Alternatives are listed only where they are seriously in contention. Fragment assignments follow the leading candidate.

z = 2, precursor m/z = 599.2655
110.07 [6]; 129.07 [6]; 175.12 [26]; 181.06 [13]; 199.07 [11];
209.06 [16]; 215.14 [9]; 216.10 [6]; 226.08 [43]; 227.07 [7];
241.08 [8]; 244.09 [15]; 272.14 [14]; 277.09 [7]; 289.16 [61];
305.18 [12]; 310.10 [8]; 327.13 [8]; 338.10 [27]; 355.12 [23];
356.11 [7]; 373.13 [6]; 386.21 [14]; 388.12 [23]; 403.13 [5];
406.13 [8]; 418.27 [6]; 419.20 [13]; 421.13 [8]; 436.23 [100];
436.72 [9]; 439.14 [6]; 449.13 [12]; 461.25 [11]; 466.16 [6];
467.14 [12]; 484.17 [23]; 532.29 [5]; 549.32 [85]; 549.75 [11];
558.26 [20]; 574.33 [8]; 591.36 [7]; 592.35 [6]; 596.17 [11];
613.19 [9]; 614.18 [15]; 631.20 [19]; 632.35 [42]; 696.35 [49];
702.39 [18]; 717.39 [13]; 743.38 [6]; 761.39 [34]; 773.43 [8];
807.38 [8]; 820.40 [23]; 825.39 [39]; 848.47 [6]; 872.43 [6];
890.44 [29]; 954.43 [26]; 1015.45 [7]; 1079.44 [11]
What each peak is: y1 = 175.12, y2 = 289.16, y3 = 436.23, y4 = 549.32, y5 = 696.35, y6 = 825.39, y7 = 954.43, b2 = 244.09, b3 = 373.13, y2-NH3 = 272.14, y3-NH3 = 419.20, y5-CH4SO = 632.35, y6-CH4SO = 761.39, y6-H2O = 807.38, y7-CH4SO = 890.44, b2-H2O = 226.08, b2-NH3 = 227.07, b3-H2O = 355.12, b3-NH3 = 356.11, b4-H2O = 484.17, b5-H2O = 631.20, a2 = 216.10, internal EM(+15.99) = 277.09, internal EEM(+15.99)-H2O = 388.12, internal EEM(+15.99) = 406.13
Hits:
- ENEEM(+15.99)LFNR [99%]
Mods: oxidation on M5
Chemical formula: C49H76N14O19S
Mass error: +2.7 ppm
Explained intensity: 64%
Protein: Carboxypeptidase A2 (CPA2, P48052)
Species: Homo sapiens
Stretches of unproven order: E1-N2

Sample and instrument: Organism: Homo sapiens. Digestion of the proteins employed trypsin. Fragment ions were generated by HCD.